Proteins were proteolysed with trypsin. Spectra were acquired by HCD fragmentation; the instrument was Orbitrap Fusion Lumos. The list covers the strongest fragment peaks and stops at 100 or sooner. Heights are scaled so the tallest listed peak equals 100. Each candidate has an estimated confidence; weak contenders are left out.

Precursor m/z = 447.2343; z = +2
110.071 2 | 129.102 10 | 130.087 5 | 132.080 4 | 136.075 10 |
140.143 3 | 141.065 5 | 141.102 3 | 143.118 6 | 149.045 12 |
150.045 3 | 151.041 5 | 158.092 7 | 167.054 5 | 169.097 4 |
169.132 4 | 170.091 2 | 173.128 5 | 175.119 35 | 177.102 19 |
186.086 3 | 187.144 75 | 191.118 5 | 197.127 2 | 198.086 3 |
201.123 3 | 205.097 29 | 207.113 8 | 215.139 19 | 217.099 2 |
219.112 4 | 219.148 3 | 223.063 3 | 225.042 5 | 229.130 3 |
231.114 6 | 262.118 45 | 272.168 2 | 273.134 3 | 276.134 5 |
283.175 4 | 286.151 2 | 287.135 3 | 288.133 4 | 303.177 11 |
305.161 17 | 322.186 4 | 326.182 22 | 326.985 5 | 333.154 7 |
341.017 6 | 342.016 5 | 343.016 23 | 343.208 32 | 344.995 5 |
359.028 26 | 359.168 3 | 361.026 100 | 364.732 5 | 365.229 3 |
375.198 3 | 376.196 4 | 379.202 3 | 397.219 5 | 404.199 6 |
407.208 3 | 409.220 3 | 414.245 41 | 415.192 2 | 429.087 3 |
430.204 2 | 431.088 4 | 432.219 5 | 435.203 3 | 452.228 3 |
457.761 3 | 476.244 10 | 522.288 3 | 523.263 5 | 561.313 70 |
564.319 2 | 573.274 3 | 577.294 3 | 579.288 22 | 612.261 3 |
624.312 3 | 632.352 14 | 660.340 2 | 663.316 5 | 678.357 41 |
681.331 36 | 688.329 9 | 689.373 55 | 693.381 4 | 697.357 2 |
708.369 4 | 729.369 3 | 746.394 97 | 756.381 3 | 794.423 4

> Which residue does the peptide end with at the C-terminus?
R, that is, arginine.

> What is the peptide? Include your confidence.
{"FGGAFAPAR": "very high, 99%"}

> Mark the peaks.
175.119 = y1 | 343.208 = y3 | 414.245 = y4 | 561.313 = y5 | 632.352 = y6 | 689.373 = y7 | 746.394 = y8 | 205.097 = b2 | 262.118 = b3 | 333.154 = b4 | 158.092 = y1-NH3 | 229.130 = y2-NH3 | 326.182 = y3-NH3 | 397.219 = y4-NH3 | 729.369 = y8-NH3 | 177.102 = a2 | 305.161 = a4 | 141.102 = internal AP-CO | 169.097 = internal AP | 186.086 = internal GGA | 191.118 = internal AF-CO | 219.112 = internal AF | 276.134 = internal GAF